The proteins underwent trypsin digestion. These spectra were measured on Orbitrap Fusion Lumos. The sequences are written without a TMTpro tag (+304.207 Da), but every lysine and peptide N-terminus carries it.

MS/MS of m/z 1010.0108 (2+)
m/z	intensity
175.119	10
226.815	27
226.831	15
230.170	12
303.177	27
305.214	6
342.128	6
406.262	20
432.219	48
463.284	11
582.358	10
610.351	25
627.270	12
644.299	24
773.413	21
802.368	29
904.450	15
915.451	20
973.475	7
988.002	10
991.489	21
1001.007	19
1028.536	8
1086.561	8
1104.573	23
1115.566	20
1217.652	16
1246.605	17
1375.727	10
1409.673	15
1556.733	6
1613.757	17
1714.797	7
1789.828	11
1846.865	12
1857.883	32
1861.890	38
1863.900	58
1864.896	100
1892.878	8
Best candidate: TGFYMSLIGTPDEQR
Assignment confidence: very high, 99%
Runners-up: none in contention
Calculated monoisotopic mass: 2018.0104 Da
Precursor mass error: -1.6 ppm
Matched intensity: 59%
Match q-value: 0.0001
Neutral mass: 2018.007 Da
Order taken from the database: G9-T10, P11-D12
Peak identities:
y1 175.119
y2 303.177
tag ion 305.214
int PDE 342.128
b1 406.262
y3 432.219
b2 463.284
a3 582.358
b3 610.351
y5-NH3 627.270
y5 644.299
b4 773.413
y7 802.368
b5 904.450
y8 915.451
b6-H2O 973.475
b6 991.489
precursor-H2O 2+ 1001.007
y9 1028.536
b7-H2O 1086.561
b7 1104.573
y10 1115.566
b8 1217.652
y11 1246.605
b10 1375.727
y12 1409.673
y13 1556.733
y14 1613.757